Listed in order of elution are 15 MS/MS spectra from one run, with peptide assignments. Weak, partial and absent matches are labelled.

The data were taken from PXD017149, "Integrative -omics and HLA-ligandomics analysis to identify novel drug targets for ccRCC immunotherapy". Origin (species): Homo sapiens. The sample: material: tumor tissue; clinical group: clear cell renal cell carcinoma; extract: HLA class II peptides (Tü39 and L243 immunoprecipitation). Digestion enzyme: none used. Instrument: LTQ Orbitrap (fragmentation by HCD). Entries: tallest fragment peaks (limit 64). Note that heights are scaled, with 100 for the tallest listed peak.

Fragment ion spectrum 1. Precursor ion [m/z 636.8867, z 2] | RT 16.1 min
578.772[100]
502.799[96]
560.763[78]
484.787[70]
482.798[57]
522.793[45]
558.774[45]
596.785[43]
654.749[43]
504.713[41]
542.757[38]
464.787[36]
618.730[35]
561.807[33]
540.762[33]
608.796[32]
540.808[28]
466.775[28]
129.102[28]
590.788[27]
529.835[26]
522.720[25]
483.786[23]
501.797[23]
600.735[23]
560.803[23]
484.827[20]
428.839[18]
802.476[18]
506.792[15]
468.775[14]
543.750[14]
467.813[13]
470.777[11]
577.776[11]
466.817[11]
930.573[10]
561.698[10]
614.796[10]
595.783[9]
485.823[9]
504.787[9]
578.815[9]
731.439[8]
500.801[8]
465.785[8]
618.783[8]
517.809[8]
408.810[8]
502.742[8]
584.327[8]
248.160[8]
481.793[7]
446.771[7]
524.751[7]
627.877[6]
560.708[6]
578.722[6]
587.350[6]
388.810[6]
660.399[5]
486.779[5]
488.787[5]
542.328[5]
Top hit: VDKKAAGAGKVTK 90%
Calculated monoisotopic mass: 1271.7561 Da
Bonds covered: 7 of 12
Peak labels:
| m/z | ion |
|---|---|
| 129.10 | y1-H2O |
| 529.84 | y11^2 |
| 802.48 | y9 |
| 930.57 | y10 |
| 731.44 | y8 |
| 465.79 | y10^2 |
| 248.16 | y2 |
| 627.88 | p-H2O^2 |
| 587.35 | y12^2 |
| 660.40 | y7 |
| 542.33 | b5 |

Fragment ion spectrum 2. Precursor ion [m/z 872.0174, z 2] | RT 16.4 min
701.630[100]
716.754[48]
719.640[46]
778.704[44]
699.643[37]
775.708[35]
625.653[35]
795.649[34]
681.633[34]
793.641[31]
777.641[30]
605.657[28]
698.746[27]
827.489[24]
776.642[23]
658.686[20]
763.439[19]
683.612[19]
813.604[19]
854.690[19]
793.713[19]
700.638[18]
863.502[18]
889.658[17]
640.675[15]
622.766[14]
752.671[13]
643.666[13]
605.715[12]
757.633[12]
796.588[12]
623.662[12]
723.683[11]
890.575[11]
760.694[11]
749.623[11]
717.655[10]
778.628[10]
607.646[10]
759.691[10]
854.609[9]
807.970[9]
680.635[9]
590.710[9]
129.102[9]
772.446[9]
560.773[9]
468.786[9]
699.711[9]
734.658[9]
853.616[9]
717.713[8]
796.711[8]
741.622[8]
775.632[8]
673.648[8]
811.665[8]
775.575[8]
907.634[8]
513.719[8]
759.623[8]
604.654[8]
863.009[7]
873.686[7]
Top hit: KAAGAGKVTKSAQKAQKA 60%; alternatively anything else 40%
Peak labels:
| m/z | ion |
|---|---|
| 827.49 | b17^2 |
| 763.44 | b16^2 |
| 863.50 | p-NH3^2 |
| 807.97 | y17^2 |
| 772.45 | y16^2 |
| 863.01 | p-H2O^2 |

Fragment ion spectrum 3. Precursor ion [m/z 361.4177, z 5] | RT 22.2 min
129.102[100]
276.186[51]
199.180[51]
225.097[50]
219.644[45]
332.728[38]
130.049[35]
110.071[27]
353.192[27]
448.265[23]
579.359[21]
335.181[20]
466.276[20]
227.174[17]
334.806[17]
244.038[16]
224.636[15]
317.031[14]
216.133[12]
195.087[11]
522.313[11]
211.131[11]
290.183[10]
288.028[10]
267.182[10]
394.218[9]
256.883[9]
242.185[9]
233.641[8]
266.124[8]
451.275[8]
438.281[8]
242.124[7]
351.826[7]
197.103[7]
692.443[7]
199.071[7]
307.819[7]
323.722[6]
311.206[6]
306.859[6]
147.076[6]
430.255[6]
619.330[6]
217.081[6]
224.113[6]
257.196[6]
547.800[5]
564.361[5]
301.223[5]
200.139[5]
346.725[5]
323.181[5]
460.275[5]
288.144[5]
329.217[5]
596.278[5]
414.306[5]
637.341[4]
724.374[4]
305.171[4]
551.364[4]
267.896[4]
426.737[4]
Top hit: HSKIIIIKKGHAKDSQ 90%
Calculated monoisotopic mass: 1802.0527 Da
Bonds covered: 6 of 15
From protein: Insulin-like growth factor-binding protein 3 (IGFBP3, P17936)
Residues: 169-184
Peak labels:
| m/z | ion |
|---|---|
| 225.10 | b2 |
| 130.05 | y1-NH3 |
| 110.07 | imm(H) |
| 353.19 | b3 |
| 448.27 | b4-H2O |
| 579.36 | b5 |
| 335.18 | b3-H2O |
| 466.28 | b4 |
| 224.64 | b4-H2O^2 |
| 290.18 | b5^2 |
| 394.22 | int KGHA |
| 233.64 | b4^2 |
| 266.12 | y5-NH3^2 |
| 451.28 | int KKGH |
| 438.28 | a4 |
| 197.10 | a2 |
| 692.44 | b6 |
| 311.21 | int SKI-H2O |
| 147.08 | y1 |
| 217.08 | y2-NH3 |
| 547.80 | y10-NH3^2 |
| 346.73 | b6^2 |
| 323.18 | int KGH |
| 329.22 | int SKI |
| 551.36 | b10-NH3^2 |

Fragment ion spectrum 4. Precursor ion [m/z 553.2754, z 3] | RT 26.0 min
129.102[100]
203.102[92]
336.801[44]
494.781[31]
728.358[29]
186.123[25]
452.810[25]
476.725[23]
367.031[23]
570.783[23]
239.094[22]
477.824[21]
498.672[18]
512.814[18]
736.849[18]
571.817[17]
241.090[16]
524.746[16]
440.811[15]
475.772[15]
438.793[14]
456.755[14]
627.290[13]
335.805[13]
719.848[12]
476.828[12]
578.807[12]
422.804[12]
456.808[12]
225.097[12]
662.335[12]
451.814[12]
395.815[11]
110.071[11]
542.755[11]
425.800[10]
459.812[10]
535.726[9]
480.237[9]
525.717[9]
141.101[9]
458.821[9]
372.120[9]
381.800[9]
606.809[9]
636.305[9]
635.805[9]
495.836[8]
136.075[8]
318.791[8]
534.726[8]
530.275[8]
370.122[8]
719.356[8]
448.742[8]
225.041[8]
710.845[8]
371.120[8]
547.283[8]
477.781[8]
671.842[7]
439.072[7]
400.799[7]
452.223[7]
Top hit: GKSVTCHVKHYTNPS 60%; alternatively anything else 40%
Peak labels:
| m/z | ion |
|---|---|
| 203.10 | y2 |
| 728.36 | b13^2 |
| 186.12 | b2 |
| 736.85 | y13^2 |
| 719.85 | b13-NH3^2 |
| 662.34 | b12-H2O^2 |
| 110.07 | imm(H) |
| 136.08 | imm(Y) |
| 530.28 | b10-H2O^2 |
| 719.36 | b13-H2O^2 |

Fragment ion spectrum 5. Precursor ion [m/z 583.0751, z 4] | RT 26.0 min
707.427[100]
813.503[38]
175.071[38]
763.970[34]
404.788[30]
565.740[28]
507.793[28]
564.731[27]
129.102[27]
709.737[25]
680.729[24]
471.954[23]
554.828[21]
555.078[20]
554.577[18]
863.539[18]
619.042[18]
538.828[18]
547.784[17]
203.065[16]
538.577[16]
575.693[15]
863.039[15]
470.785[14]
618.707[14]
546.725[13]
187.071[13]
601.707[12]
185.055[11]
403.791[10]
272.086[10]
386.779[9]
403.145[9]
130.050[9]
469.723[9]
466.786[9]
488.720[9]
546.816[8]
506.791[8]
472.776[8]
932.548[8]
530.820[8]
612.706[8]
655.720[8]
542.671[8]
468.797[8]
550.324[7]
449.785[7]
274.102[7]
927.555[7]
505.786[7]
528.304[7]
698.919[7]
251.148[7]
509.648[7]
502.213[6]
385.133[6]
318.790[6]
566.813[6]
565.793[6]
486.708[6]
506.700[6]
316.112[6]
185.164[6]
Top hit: DSSGEEVVIPQKKGKKAAATSAK 90%
Calculated monoisotopic mass: 2328.2649 Da
Bonds covered: 9 of 22
From protein: Nucleolin (NCL, P19338)
Residues: 40-62
Peak labels:
| m/z | ion |
|---|---|
| 707.43 | y14^2 |
| 813.50 | y16^2 |
| 175.07 | a2 |
| 763.97 | y15^2 |
| 129.10 | y1-H2O |
| 709.74 | y21^3 |
| 680.73 | y20^3 |
| 471.95 | y14^3 |
| 863.54 | y17^2+i |
| 619.04 | y18^3+i |
| 203.07 | b2 |
| 575.69 | y17^3 |
| 863.04 | y17^2 |
| 618.71 | y18^3 |
| 187.07 | int GE |
| 185.06 | b2-H2O |
| 272.09 | b3-H2O |
| 403.15 | int SGEE |
| 932.55 | y10 |
| 530.82 | y11^2 |
| 542.67 | y16^3 |
| 274.10 | int SGE |
| 927.56 | y18^2 |
| 698.92 | y14-NH3^2 |
| 509.65 | y15^3 |
| 316.11 | int GEE |

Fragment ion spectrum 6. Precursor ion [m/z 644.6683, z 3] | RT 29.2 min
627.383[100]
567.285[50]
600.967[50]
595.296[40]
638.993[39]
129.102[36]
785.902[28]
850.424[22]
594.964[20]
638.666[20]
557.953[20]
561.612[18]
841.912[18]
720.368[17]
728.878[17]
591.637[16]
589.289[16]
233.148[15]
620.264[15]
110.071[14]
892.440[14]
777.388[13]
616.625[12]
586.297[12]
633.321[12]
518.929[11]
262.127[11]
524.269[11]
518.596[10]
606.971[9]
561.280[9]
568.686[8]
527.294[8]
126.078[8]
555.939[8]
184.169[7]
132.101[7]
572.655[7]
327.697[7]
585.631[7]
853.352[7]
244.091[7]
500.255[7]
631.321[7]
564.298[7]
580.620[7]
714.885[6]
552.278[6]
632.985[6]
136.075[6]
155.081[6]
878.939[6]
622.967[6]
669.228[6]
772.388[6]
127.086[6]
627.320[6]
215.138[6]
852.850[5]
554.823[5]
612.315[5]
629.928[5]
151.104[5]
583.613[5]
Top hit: NARRRESEKSLENETL 90%
Calculated monoisotopic mass: 1930.9821 Da
Bonds covered: 7 of 15
From protein: Eukaryotic translation initiation factor 4B (EIF4B, P23588)
Residues: 436-451
Peak labels:
| m/z | ion |
|---|---|
| 638.99 | p-NH3^3 |
| 785.90 | b13^2 |
| 850.42 | b14^2 |
| 638.67 | p-H2O^3 |
| 841.91 | b14-NH3^2 |
| 720.37 | b12-NH3^2 |
| 728.88 | b12^2 |
| 233.15 | y2 |
| 892.44 | b15-NH3^2 |
| 777.39 | b13-NH3^2 |
| 132.10 | y1 |
| 327.70 | b5^2 |
| 500.26 | b8^2 |
| 564.30 | b9^2 |
| 215.14 | y2-H2O |

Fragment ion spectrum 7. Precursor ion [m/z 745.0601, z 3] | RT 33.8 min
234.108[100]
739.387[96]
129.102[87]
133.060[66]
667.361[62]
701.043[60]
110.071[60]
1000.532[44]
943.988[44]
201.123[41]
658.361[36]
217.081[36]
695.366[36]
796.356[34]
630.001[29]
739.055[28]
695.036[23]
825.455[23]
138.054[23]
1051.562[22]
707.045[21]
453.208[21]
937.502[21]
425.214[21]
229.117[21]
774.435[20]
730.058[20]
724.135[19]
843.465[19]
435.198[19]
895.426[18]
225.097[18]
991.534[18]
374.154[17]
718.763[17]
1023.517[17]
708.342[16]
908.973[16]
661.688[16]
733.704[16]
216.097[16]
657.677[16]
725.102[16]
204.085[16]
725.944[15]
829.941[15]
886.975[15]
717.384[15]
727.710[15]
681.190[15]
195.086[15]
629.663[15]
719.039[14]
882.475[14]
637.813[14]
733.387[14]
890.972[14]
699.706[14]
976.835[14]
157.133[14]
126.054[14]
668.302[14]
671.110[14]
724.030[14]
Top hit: DLSHGSAQVKGHGKKVADALTN 90%
Calculated monoisotopic mass: 2232.1611 Da
Bonds covered: 10 of 21
From protein: Hemoglobin subunit alpha (HBA1, P69905)
Residues: 48-69
Peak labels:
| m/z | ion |
|---|---|
| 234.11 | y2 |
| 739.39 | p-NH3^3 |
| 133.06 | y1 |
| 110.07 | imm(H) |
| 1000.53 | b20^2 |
| 943.99 | b19^2 |
| 201.12 | a2 |
| 217.08 | y2-NH3 |
| 796.36 | b8 |
| 739.06 | p-H2O^3 |
| 453.21 | b4 |
| 425.21 | a4 |
| 229.12 | b2 |
| 774.44 | y15-H2O^2 |
| 435.20 | b4-H2O |
| 895.43 | b9 |
| 225.10 | int SH |
| 991.53 | b20-H2O^2 |
| 1023.52 | b10 |
| 216.10 | y2-H2O |
| 195.09 | int HG |
| 882.48 | y18-NH3^2 |
| 637.81 | b13^2 |
| 668.30 | b7 |

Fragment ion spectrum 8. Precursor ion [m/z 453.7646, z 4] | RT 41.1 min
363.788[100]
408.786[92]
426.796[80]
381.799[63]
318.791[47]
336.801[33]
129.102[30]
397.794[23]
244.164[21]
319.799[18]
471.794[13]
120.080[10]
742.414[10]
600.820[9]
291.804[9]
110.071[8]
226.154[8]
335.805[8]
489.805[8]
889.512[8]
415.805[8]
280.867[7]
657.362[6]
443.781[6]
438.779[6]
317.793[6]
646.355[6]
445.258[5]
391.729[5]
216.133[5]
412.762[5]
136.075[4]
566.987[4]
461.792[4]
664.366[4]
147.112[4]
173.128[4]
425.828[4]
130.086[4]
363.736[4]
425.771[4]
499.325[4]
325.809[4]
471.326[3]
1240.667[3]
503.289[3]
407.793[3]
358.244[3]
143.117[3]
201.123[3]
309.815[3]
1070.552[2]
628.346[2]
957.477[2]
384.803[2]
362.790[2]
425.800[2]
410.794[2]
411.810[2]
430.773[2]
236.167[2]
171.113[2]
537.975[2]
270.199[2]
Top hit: ISKGILSSHPKYGSIPK 90%
Calculated monoisotopic mass: 1811.0305 Da
Bonds covered: 9 of 16
From protein: OCIA domain-containing protein 1 (OCIAD1, Q9NX40)
Residues: 62-78
Peak labels:
| m/z | ion |
|---|---|
| 129.10 | y1-H2O |
| 244.16 | y2 |
| 742.41 | y14^2 |
| 600.82 | y11^2 |
| 110.07 | imm(H) |
| 226.15 | y2-H2O |
| 889.51 | y8 |
| 657.36 | y12^2 |
| 646.36 | y6-H2O |
| 445.26 | y8^2 |
| 136.08 | imm(Y) |
| 566.99 | y16^3 |
| 664.37 | y6 |
| 147.11 | y1 |
| 173.13 | a2 |
| 130.09 | y1-NH3 |
| 499.33 | b5 |
| 471.33 | a5 |
| 201.12 | b2 |
| 537.98 | y15^3 |

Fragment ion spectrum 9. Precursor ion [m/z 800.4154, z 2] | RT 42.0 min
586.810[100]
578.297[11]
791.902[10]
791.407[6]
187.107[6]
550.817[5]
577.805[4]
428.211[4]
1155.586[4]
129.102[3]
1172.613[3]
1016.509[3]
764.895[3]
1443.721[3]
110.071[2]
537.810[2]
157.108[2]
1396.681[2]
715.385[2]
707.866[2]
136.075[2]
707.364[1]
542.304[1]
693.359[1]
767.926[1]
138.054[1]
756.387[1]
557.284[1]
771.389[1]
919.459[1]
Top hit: RPGQYIRSVDPGSPA 90%
Calculated monoisotopic mass: 1598.8165 Da
Bonds covered: 4 of 14
From protein: Na(+)/H(+) exchange regulatory cofactor NHE-RF2 (NHERF2, Q15599)
Residues: 171-185
Peak labels:
| m/z | ion |
|---|---|
| 586.81 | b10^2 |
| 578.30 | b10-NH3^2 |
| 791.90 | p-NH3^2 |
| 791.41 | p-H2O^2 |
| 187.11 | y2 |
| 577.81 | b10-H2O^2 |
| 428.21 | y5 |
| 1155.59 | b10-NH3 |
| 1172.61 | b10 |
| 1443.72 | y14 |
| 1396.68 | b13-NH3 |
| 715.39 | b6 |
| 707.87 | b13^2+i |
| 136.08 | imm(Y) |
| 707.36 | b13^2 |

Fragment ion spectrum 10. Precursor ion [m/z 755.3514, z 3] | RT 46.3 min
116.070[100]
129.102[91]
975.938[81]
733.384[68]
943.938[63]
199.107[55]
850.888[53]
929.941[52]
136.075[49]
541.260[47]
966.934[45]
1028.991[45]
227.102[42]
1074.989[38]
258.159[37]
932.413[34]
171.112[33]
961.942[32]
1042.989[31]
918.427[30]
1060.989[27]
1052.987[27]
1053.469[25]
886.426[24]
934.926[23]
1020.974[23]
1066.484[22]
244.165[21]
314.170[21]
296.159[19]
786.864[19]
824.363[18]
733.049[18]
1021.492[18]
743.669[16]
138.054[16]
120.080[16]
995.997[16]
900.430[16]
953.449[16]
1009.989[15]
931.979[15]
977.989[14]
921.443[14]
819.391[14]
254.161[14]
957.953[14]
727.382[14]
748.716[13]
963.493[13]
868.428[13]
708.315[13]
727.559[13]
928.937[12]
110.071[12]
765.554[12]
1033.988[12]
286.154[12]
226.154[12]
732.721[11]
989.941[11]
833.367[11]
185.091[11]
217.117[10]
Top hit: WVPERAESRAM[Oxidation]ENQYSPTP 90%
Calculated monoisotopic mass: 2263.0328 Da
Bonds covered: 7 of 18
From protein: Complement component C1q receptor (CD93, Q9NPY3)
Residues: 630-648
Peak labels:
| m/z | ion |
|---|---|
| 116.07 | y1 |
| 975.94 | b16^2 |
| 199.11 | y2-H2O |
| 850.89 | b14^2 |
| 136.08 | imm(Y) |
| 966.93 | b16-H2O^2 |
| 1074.99 | b18^2 |
| 258.16 | a2 |
| 1066.48 | b18-NH3^2 |
| 314.17 | y3 |
| 296.16 | y3-H2O |
| 786.86 | b13^2 |
| 957.95 | y17-CH4SO^2 |
| 868.43 | b7 |
| 286.15 | b2 |
| 989.94 | y17^2 |
| 217.12 | y2 |

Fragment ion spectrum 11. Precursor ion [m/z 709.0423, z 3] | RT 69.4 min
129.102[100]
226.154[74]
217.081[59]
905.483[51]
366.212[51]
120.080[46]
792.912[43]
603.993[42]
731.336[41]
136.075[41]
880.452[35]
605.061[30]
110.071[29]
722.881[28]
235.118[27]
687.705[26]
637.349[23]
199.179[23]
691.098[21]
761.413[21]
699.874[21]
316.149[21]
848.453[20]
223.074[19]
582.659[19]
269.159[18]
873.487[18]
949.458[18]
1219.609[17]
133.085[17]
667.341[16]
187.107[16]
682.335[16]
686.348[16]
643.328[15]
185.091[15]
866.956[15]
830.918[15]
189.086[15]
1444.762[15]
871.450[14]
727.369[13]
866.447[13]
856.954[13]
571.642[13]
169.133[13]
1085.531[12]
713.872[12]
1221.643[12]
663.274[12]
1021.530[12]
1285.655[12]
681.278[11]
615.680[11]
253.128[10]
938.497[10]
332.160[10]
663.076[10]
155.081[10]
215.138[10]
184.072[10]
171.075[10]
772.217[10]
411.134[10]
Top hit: TDVPKWISIM[Oxidation]TERSVPHL 99%
Calculated monoisotopic mass: 2124.1038 Da
Bonds covered: 11 of 17
Peak labels:
| m/z | ion |
|---|---|
| 217.08 | b2 |
| 905.48 | y15^2 |
| 366.21 | y3 |
| 792.91 | y13^2 |
| 603.99 | y15^3 |
| 880.45 | b15^2 |
| 110.07 | imm(H) |
| 687.71 | p-CH4SO^3 |
| 699.87 | y12^2 |
| 316.15 | b3 |
| 269.16 | y2 |
| 873.49 | y15-CH4SO^2 |
| 643.33 | y11^2 |
| 830.92 | b14^2 |
| 189.09 | a2 |
| 871.45 | b15-H2O^2 |
| 727.37 | b6 |
| 856.95 | y14^2 |
| 1085.53 | y9 |
| 1285.66 | y11 |
| 938.50 | y8 |

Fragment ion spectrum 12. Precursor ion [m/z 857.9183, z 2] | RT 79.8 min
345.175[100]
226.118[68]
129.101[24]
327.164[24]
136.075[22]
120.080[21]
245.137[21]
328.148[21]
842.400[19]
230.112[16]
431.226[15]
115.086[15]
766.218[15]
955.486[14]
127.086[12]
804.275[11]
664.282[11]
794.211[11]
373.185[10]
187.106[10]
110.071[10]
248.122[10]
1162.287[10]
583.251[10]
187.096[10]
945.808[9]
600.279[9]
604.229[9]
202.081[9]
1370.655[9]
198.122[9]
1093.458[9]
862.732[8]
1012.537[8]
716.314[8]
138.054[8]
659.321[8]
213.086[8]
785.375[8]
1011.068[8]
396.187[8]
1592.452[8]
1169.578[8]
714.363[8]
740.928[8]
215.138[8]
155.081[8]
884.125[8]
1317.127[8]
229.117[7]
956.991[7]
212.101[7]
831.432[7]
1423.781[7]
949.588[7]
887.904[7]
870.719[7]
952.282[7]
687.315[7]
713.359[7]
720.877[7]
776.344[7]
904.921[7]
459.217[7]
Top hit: GPPSNFLEIDVSNPQT 99%
Calculated monoisotopic mass: 1713.8210 Da
Bonds covered: 9 of 15
From protein: Sorting nexin-3 (SNX3, O60493)
Residues: 23-38
Peak labels:
| m/z | ion |
|---|---|
| 345.18 | y3 |
| 327.16 | y3-H2O |
| 120.08 | imm(F) |
| 328.15 | y3-NH3 |
| 842.40 | b8 |
| 230.11 | y2-H2O |
| 955.49 | b9 |
| 127.09 | a2 |
| 248.12 | y2 |
| 583.25 | b6-NH3 |
| 600.28 | b6 |
| 1370.66 | b13 |
| 396.19 | int PPSN |
| 1169.58 | b11 |
| 155.08 | b2 |
| 713.36 | b7 |
| 459.22 | y4 |

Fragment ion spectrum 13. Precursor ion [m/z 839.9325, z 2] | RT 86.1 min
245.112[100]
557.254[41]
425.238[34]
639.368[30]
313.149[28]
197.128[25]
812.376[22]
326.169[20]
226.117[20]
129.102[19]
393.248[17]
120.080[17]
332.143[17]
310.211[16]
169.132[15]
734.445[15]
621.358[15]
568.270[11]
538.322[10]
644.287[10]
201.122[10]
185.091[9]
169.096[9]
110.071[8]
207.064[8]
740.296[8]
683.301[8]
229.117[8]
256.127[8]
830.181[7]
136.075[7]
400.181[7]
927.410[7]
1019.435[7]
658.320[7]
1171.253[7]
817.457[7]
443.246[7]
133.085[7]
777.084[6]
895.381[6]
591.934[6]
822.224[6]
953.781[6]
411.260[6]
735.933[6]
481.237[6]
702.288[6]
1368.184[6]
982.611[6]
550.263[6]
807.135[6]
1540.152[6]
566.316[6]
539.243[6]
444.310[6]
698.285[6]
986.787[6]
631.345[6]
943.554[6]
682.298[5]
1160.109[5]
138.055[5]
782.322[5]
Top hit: DLPVITIDPASPQSPE 99%
Calculated monoisotopic mass: 1677.8461 Da
Bonds covered: 10 of 15
From protein: Sodium/hydrogen exchanger 1 (SLC9A1, P19634)
Residues: 713-728
Peak labels:
| m/z | ion |
|---|---|
| 245.11 | y2 |
| 557.25 | y5 |
| 425.24 | b4 |
| 639.37 | b6 |
| 313.15 | int SPQ |
| 197.13 | int PV |
| 812.38 | y8 |
| 326.17 | b3 |
| 226.12 | int PQ |
| 332.14 | y3 |
| 310.21 | int LPV |
| 169.13 | int PV-CO |
| 734.45 | b7-H2O |
| 621.36 | b6-H2O |
| 568.27 | int PASPQS |
| 538.32 | b5 |
| 644.29 | y6 |
| 201.12 | a2 |
| 185.09 | int SP |
| 169.10 | int PA |
| 229.12 | b2 |
| 256.13 | int PAS |
| 400.18 | int SPQS |
| 443.25 | int ITID |
| 411.26 | int PVIT |
| 481.24 | int PASPQ |
| 539.24 | y5-H2O |

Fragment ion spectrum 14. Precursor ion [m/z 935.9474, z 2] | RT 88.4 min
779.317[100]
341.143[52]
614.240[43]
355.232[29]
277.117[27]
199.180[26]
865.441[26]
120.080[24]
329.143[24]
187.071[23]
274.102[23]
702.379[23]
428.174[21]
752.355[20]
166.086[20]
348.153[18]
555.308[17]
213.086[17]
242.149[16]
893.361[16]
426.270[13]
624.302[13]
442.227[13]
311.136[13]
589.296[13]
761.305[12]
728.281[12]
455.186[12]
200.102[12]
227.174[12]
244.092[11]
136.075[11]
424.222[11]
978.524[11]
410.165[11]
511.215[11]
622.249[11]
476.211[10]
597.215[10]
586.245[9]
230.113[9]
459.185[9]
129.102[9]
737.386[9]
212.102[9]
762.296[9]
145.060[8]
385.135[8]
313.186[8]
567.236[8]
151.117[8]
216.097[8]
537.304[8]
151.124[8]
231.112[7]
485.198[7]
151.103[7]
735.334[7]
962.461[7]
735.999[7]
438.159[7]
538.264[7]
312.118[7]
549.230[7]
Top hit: IIQAEFYLNPDQSGEF 99%
Calculated monoisotopic mass: 1869.8785 Da
Bonds covered: 10 of 15
From protein: HLA class II histocompatibility antigen, DR alpha chain (HLA-DRA, P01903)
Residues: 32-47
Peak labels:
| m/z | ion |
|---|---|
| 779.32 | y7 |
| 341.14 | int PDQ |
| 614.24 | int PDQSGE |
| 355.23 | b3 |
| 277.12 | y2-H2O |
| 199.18 | a2 |
| 865.44 | b7 |
| 120.08 | imm(F) |
| 329.14 | int QAE |
| 187.07 | int GE |
| 274.10 | int SGE |
| 702.38 | b6 |
| 428.17 | int PDQS |
| 166.09 | y1 |
| 348.15 | int AEF |
| 555.31 | b5 |
| 213.09 | int PD |
| 242.15 | int IQ |
| 893.36 | y8 |
| 426.27 | b4 |
| 442.23 | int IQAE |
| 311.14 | int FY |
| 761.31 | y7-H2O |
| 455.19 | int NPDQ |
| 200.10 | int QA |
| 227.17 | b2 |
| 244.09 | int DQ |
| 136.08 | imm(Y) |
| 424.22 | int FYL |
| 978.52 | b8 |
| 511.22 | int AEFY |
| 476.21 | int QAEF |
| 212.10 | int NP |
| 762.30 | y7-NH3 |
| 145.06 | int SG |
| 313.19 | int IQA |
| 567.24 | y5 |
| 216.10 | int QS |
| 537.30 | b5-H2O |
| 485.20 | int PDQSG |
| 538.26 | int FYLN |
| 549.23 | y5-H2O |

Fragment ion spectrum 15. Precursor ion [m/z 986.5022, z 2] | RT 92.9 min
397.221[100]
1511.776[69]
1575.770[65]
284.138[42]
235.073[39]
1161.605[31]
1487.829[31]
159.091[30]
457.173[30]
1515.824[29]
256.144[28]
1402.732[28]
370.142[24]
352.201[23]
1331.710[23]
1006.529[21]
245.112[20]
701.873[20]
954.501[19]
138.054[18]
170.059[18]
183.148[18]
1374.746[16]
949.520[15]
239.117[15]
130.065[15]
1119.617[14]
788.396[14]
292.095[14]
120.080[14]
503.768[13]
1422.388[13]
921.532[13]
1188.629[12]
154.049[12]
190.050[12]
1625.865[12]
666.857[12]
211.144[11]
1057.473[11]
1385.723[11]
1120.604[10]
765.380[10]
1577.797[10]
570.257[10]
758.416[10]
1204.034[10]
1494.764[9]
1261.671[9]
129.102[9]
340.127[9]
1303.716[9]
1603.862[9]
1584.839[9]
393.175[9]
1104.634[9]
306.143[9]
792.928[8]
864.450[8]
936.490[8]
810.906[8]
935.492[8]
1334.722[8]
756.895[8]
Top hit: WPIPGERIPDVAALSM[Oxidation]GF 90%
Calculated monoisotopic mass: 1970.9924 Da
Bonds covered: 8 of 17
From protein: Renin receptor (ATP6AP2, O75787)
Residues: 35-52
Peak labels:
| m/z | ion |
|---|---|
| 397.22 | b3 |
| 1511.78 | y15-CH4SO |
| 1575.77 | y15 |
| 284.14 | b2 |
| 235.07 | int SM[Oxidation] |
| 1161.61 | b10 |
| 1487.83 | a14 |
| 159.09 | imm(W) |
| 457.17 | y4 |
| 1515.82 | b14 |
| 256.14 | a2 |
| 1402.73 | b13 |
| 370.14 | y3 |
| 1331.71 | b12 |
| 701.87 | b13^2 |
| 954.50 | p-CH4SO^2 |
| 183.15 | int PI-CO |
| 1374.75 | a13 |
| 949.52 | b8 |
| 788.40 | y15^2 |
| 292.10 | int SM[Oxidation]G |
| 120.08 | imm(F) |
| 921.53 | a8 |
| 211.14 | int PI |
| 1385.72 | b13-NH3 |
| 570.26 | y5 |
| 758.42 | b14^2 |
| 1303.72 | a12 |
| 1584.84 | b15-H2O |
| 393.18 | y4-CH4SO |
| 306.14 | y3-CH4SO |
| 792.93 | b15-H2O^2 |